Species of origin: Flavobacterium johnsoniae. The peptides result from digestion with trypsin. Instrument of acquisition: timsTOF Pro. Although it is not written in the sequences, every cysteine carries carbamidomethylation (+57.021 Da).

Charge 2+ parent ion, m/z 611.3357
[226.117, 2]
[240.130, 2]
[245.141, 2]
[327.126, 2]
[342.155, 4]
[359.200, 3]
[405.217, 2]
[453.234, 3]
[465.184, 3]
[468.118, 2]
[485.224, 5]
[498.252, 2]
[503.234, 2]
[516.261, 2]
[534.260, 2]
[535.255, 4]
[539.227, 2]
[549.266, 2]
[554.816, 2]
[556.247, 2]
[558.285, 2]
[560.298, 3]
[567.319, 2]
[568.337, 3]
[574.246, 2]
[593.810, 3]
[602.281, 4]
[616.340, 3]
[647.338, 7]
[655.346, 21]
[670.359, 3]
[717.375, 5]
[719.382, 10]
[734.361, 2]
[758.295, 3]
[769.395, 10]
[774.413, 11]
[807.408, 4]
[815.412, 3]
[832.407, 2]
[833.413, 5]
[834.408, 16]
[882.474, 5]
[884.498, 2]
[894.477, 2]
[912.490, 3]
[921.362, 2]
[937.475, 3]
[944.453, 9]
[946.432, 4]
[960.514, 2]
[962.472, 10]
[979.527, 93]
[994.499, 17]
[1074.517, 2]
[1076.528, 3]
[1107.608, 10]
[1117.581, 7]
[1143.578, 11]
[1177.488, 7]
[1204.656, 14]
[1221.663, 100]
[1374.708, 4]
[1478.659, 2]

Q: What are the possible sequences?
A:
* NKPLNPFTYK (very high, 99%)

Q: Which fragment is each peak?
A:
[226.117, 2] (b2-NH3)
[240.130, 2] (?)
[245.141, 2] (?)
[327.126, 2] (?)
[342.155, 4] (?)
[359.200, 3] (?)
[405.217, 2] (?)
[453.234, 3] (?)
[465.184, 3] (?)
[468.118, 2] (?)
[485.224, 5] (?)
[498.252, 2] (?)
[503.234, 2] (?)
[516.261, 2] (?)
[534.260, 2] (?)
[535.255, 4] (?)
[539.227, 2] (?)
[549.266, 2] (?)
[554.816, 2] (?)
[556.247, 2] (?)
[558.285, 2] (y4)
[560.298, 3] (?)
[567.319, 2] (b5)
[568.337, 3] (?)
[574.246, 2] (?)
[593.810, 3] (?)
[602.281, 4] (?)
[616.340, 3] (?)
[647.338, 7] (?)
[655.346, 21] (y5)
[670.359, 3] (internal PLNPFT)
[717.375, 5] (?)
[719.382, 10] (?)
[734.361, 2] (?)
[758.295, 3] (?)
[769.395, 10] (y6)
[774.413, 11] (?)
[807.408, 4] (?)
[815.412, 3] (?)
[832.407, 2] (?)
[833.413, 5] (?)
[834.408, 16] (?)
[882.474, 5] (y7)
[884.498, 2] (a8)
[894.477, 2] (b8-H2O)
[912.490, 3] (b8)
[921.362, 2] (?)
[937.475, 3] (?)
[944.453, 9] (?)
[946.432, 4] (?)
[960.514, 2] (?)
[962.472, 10] (?)
[979.527, 93] (y8)
[994.499, 17] (?)
[1074.517, 2] (?)
[1076.528, 3] (?)
[1107.608, 10] (y9)
[1117.581, 7] (?)
[1143.578, 11] (?)
[1177.488, 7] (?)
[1204.656, 14] (?)
[1221.663, 100] (precursor)
[1374.708, 4] (?)
[1478.659, 2] (?)
Another precursor seems to contribute: DIGYGTGAEAIR/2 at m/z 611.81, with y6 616.340, y8 774.413, y9 937.475, y10 994.499